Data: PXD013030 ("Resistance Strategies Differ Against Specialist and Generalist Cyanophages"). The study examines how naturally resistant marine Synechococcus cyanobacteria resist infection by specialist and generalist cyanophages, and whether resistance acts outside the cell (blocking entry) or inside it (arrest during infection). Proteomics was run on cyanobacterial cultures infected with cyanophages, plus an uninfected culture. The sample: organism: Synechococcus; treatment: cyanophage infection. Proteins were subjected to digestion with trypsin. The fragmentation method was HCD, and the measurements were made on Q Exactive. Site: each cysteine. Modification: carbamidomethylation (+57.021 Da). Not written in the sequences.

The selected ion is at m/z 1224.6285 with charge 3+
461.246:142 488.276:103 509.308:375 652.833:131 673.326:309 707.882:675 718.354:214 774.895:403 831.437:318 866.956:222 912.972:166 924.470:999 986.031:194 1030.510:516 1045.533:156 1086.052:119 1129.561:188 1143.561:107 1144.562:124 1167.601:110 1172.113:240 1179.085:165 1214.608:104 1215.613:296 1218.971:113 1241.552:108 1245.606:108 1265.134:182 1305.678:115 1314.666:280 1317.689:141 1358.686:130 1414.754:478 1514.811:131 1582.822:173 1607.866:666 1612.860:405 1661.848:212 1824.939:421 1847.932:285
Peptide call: DSERPEIVLQHMLIADPDPTPPPEGVSLEPPAPK
Match confidence: 90%
Error: +2.3 ppm | Share of listed intensity explained: 57% | Measured neutral mass: 3670.864 Da | Residues the ladder does not order: D1-Q10, P17-D18, P19-T20, P21-E29, P30-K34
Marked peaks: y5 = 509.308, b11++ = 652.833, y14++ = 707.882, b12++ = 718.354, b13++ = 774.895, b14++ = 831.437, b15++ = 866.956, y18++ = 912.972, b16++ = 924.470, b18++ = 1030.510, b20++ = 1129.561, b10 = 1167.601, y14 = 1414.754, y16 = 1612.860, y18 = 1824.939, b16 = 1847.932